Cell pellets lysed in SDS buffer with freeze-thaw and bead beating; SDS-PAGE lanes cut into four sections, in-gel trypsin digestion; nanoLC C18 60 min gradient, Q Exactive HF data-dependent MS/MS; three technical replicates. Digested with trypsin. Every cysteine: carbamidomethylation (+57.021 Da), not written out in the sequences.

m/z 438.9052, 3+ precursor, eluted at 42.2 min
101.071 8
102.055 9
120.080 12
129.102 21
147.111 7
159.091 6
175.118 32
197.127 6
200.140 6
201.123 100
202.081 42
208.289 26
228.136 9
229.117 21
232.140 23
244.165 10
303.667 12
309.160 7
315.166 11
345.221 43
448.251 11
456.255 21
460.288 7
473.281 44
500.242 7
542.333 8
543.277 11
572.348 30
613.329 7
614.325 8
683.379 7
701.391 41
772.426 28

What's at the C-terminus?
R, arginine.

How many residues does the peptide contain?
12 residues.

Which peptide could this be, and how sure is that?
DISNLAEVQLGR, 99%

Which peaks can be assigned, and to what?
m/z 175.118: y1
m/z 232.140: y2
m/z 345.221: y3
m/z 473.281: y4
m/z 572.348: y5
m/z 701.391: y6
m/z 772.426: y7
m/z 229.117: b2
m/z 543.277: b5
m/z 456.255: y4-NH3
m/z 683.379: y6-H2O
m/z 201.123: a2
m/z 200.140: NL-CO internal
m/z 202.081: SN internal
m/z 228.136: NL internal
m/z 315.166: ISN internal
m/z 101.071: imm(Q)
m/z 102.055: imm(E)

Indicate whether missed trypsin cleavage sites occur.
Missed cleavages: none.